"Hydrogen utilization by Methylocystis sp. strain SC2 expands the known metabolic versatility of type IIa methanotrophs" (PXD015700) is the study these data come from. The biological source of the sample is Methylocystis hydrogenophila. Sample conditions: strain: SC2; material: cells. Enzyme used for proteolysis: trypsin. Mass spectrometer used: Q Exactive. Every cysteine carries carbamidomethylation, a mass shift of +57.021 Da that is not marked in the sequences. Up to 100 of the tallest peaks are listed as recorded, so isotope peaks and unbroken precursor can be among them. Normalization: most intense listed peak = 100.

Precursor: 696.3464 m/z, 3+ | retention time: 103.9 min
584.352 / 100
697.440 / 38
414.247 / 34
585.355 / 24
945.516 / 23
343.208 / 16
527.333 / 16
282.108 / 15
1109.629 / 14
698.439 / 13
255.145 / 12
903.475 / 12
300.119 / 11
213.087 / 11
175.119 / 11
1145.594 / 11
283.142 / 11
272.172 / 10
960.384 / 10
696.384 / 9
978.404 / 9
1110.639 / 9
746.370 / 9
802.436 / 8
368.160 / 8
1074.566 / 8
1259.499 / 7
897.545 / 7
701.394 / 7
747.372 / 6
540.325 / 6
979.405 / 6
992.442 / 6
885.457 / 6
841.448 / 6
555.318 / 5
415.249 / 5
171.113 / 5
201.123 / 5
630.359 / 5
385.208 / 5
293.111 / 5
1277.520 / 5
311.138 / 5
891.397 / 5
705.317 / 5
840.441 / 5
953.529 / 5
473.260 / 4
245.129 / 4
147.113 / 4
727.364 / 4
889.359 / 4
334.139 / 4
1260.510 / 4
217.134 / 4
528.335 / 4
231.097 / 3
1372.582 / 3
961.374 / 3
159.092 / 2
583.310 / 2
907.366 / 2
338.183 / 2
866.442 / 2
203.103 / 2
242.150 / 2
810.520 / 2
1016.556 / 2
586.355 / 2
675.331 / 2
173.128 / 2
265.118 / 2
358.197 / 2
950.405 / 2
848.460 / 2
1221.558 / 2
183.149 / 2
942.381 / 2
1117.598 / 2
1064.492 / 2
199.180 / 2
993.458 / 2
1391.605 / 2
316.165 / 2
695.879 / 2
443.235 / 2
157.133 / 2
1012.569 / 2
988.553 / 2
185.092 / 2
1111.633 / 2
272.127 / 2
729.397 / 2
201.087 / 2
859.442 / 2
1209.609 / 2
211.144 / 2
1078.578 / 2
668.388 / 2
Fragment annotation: y1 +R = 175.119, y2 +P = 272.172, y3 +A = 343.208, y4 +A = 414.247, y5 +L = 527.333, y6 +G = 584.352, y8 +LL = 810.520, y9 +S = 897.545, y10 +D = 1012.569, y11 +P = 1109.629, y11(2+) = 555.318, b2 +FY = 311.138, b3 +G = 368.160, b8 = 907.366, b9 +A = 978.404, b12 +PDS = 1277.520, y2-NH3 = 255.145, b8-H2O = 889.359, b9-H2O = 960.384, b12-H2O = 1259.499, b13-H2O = 1372.582, a2 = 283.142, a9 = 950.405, internal LG = 171.113, internal SL-CO = 173.128, internal PD-CO = 185.092, internal SL = 201.123, internal PD = 213.087, internal GLA = 242.150, internal TY = 265.118, internal PDS-H2O = 282.108, internal PDS = 300.119, internal PDSLLG = 583.310, y4 13C = 415.249, y5 13C = 528.335, y6 13C = 585.355, y6 13C2 = 586.355, b9 13C = 979.405, y11 13C = 1110.639, b12-H2O 13C = 1260.510
Leading candidate: FYGMGSTYAPDSLLGLAAPR, 99%
Elemental formula: C95H143N23O28S
Calculated monoisotopic mass: 2086.0194 Da
Precursor error: -1.0 ppm
Residues the ladder does not order: F1-Y2, M4-Y8